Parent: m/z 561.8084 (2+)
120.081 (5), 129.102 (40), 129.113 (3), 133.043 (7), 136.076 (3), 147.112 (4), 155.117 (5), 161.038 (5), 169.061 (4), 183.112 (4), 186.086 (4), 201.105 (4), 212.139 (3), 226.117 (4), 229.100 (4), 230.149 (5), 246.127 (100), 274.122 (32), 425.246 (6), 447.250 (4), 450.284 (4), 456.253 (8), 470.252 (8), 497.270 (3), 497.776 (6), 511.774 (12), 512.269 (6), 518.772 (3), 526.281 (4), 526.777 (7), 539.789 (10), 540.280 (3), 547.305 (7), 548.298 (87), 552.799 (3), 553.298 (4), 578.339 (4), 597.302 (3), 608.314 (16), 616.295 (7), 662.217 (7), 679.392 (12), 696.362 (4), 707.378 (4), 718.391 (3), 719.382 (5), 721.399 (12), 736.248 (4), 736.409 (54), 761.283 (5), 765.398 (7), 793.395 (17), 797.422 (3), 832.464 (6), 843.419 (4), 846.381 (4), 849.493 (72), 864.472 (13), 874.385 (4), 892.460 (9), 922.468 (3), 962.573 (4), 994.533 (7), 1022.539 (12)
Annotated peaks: y1 +K (147.112), y3 +FR (450.284), y4 +Q (578.339), y5 +T (679.392), y6 +G (736.409), y7 +I (849.493), y7++ (425.246), y8 +I (962.573), b2 +C[Carbamidomethyl]I (274.122), y1-H2O (129.102), y6-H2O (718.391), y6-NH3 (719.382), y7-NH3 (832.464), a1 (133.043), a2 (246.127), parent-H2O++ (552.799), parent-NH3++ (553.298), imm(F) (120.081), imm(R) (129.113)
Hits:
1. C[Carbamidomethyl]IIGTQFRK (confident)
Chemical formula: C49H83N15O13S
Monoisotopic mass: 1121.6015 Da
Protein: Myeloperoxidase (MPO, P05164)
Location: 663-671
Species: Homo sapiens
Neutral mass: 1121.602 Da
Peptide ends: one end was not made by the enzyme

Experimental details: Biological source: Homo sapiens. Experimental condition: material: L-PRF conditioned medium; extract: conditioned medium, 3 kDa ultrafiltration. Protein cleavage by trypsin. Which instrument and fragmentation? LTQ Orbitrap Elite and HCD.